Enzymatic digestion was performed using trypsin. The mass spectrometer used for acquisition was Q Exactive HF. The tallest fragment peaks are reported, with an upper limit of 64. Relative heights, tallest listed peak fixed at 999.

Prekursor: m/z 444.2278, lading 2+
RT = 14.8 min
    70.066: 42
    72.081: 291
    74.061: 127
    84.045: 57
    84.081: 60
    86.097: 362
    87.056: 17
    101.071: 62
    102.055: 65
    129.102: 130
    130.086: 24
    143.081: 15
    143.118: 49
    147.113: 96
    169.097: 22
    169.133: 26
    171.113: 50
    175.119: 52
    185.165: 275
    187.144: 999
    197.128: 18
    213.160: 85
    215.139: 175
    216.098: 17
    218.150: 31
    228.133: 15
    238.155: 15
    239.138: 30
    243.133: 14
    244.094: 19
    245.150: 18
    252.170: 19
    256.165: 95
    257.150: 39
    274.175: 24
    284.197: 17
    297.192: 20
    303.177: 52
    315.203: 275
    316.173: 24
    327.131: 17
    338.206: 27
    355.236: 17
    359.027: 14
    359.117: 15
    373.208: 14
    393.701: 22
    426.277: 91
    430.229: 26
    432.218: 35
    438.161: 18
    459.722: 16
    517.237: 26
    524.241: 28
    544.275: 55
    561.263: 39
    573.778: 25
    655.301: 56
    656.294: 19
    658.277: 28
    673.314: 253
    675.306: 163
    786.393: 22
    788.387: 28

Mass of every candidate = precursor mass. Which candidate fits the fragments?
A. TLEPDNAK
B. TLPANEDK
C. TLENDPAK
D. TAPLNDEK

Candidate C, TLENDPAK. Match counts for b and y ions: 7 for A, 5 for B, 9 for C and 3 for D.

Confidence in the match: confident, 99%
What each peak is:
| m/z | ion |
|---|---|
| 187.144 | a2 |
| 86.097 | imm. L/I |
| 315.203 | y3 |
| 673.314 | y6 |
| 215.139 | b2 |
| 129.102 | y1-H2O |
| 74.061 | a1 |
| 147.113 | y1 |
| 102.055 | imm. E |
| 84.081 | imm. K-NH3 |
| 84.045 | imm. E-H2O |
| 655.301 | y6-H2O |
| 544.275 | y5 |
| 70.066 | imm. P |
| 218.150 | y2 |
| 430.229 | y4 |
| 130.086 | y1-NH3 |
| 393.701 | y7^2+ |
| 786.393 | y7 |
| 169.097 | int. PA |
| 297.192 | y3-H2O |
| 244.094 | int. EN |
| 656.294 | y6-NH3 |
| 197.128 | b2-H2O |
| 87.056 | imm. N |
| 216.098 | int. EN-CO |
| 327.131 | int. NDP |
| 359.117 | int. END |
| 243.133 | int. LE |
Looks chimeric with: VLNEEQR (2+), giving y1 175.119, b2 213.160, y2 303.177, y3 432.218, y4 561.263, y5 675.306, y6 788.387